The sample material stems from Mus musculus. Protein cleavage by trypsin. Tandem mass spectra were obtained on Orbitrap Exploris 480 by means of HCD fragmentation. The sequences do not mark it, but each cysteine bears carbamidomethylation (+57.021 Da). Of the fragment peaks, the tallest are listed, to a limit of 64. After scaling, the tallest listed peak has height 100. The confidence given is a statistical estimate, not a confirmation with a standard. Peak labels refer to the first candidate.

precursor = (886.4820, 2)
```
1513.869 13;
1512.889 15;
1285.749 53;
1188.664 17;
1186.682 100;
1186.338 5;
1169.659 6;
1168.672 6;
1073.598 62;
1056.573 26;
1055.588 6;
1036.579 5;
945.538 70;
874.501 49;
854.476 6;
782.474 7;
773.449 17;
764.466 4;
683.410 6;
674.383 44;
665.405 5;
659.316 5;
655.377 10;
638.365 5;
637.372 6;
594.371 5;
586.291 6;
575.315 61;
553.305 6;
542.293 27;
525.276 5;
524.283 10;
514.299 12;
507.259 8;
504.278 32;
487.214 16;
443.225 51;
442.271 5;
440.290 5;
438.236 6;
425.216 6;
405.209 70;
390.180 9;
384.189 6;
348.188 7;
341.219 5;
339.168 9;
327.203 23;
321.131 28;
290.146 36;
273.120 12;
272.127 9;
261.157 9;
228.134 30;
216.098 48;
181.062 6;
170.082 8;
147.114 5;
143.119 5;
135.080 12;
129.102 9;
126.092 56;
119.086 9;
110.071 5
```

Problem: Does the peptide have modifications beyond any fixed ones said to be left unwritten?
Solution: Yes. What should be reported: malonylation on K4.

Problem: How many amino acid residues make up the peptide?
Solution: It contains 18 residues.

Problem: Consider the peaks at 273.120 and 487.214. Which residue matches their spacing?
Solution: Measured gap 214.094 versus residue mass 214.095: a match to lysine (K) with malonylation.

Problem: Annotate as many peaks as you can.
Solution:
- y13, 1186.682
- y5, 405.209
- y11, 945.538
- y12, 1073.598
- y7, 575.315
- y14, 1285.749
- y10, 874.501
- b2, 216.098
- y8, 674.383
- y6, 504.278
- int(AVG), 228.134
- y12-NH3, 1056.573
- int(VAVG), 327.203
- y9, 773.449
- b4, 487.214
- b3, 273.120
- y3, 261.157
- y1-H2O, 129.102
- y4, 348.188
- y12-H2O, 1055.588
- y13-NH3, 1169.659
- y13-H2O, 1168.672
- y1, 147.114
- int(VLQ), 341.219

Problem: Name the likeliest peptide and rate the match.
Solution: SQGK[+86.0004]VLQATVVAVGSGGK (confidence 0.99)

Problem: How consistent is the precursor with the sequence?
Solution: By calculation the m/z is 886.4811, which means an error of +1.1 ppm.

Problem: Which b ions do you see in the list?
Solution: b2, b3 and b4.